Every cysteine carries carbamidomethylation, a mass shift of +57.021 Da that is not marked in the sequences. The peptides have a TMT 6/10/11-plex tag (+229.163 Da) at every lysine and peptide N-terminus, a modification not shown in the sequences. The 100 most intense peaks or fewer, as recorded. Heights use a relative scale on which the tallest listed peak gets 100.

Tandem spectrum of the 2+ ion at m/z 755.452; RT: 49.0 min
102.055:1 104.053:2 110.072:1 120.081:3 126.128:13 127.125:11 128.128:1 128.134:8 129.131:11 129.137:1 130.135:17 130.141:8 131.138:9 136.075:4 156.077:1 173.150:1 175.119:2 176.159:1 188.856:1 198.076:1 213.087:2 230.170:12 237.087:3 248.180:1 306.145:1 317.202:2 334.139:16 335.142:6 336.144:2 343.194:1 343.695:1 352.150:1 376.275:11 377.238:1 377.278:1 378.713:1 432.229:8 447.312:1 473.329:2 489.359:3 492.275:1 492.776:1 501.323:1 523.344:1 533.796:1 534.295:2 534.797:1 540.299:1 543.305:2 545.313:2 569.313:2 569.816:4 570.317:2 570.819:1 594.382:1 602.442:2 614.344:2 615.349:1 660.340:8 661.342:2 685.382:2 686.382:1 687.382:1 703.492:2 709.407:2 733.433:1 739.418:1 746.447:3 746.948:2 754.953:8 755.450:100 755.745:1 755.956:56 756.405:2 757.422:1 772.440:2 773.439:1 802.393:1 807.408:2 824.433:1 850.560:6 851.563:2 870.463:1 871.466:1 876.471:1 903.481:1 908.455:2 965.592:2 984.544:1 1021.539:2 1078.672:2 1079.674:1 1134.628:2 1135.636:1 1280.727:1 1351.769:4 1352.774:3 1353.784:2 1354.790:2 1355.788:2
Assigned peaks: 120.081 immonium F, 126.128 reporter, 127.125 reporter, 128.128 reporter, 128.134 reporter, 129.131 reporter, 129.137 reporter, 130.135 reporter, 130.141 reporter, 131.138 reporter, 230.170 whole tag, 317.202 b(1), 376.275 y(1), 377.278 y(1) 13C, 432.229 b(2), 489.359 y(2), 545.313 b(3), 602.442 y(3), 660.340 b(4), 661.342 b(4) 13C, 703.492 y(4), 746.447 p-H2O^2, 746.948 p-H2O^2 13C, 755.450 p^2, 755.956 p^2 13C, 807.408 b(5), 850.560 y(5), 851.563 y(5) 13C, 908.455 b(6), 965.592 y(6), 1021.539 b(7), 1078.672 y(7), 1079.674 y(7) 13C, 1134.628 b(8), 1135.636 b(8) 13C
Peptide call: SDIDFTLLK [almost certain]
Modifications: only the fixed ones
Chemical formula: C64[13C]8H118N12[15N]2O20
Monoisotopic mass: 1508.8856 Da
Bond coverage: 8 of 8
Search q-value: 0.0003
Source protein: Single-stranded-DNA-specific exonuclease RecJ (recJ, A0A6P1ZB21)
Organism: Oceanidesulfovibrio marinus
Stretches of unproven order: none

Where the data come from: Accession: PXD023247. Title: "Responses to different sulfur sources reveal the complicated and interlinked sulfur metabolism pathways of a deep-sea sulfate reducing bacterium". Sampled organism(s): Oceanidesulfovibrio marinus. Experimental condition: run type: fraction series; strain: CS1; material: cells. Proteolysis was carried out with trypsin. Setup: Q Exactive Plus, HCD.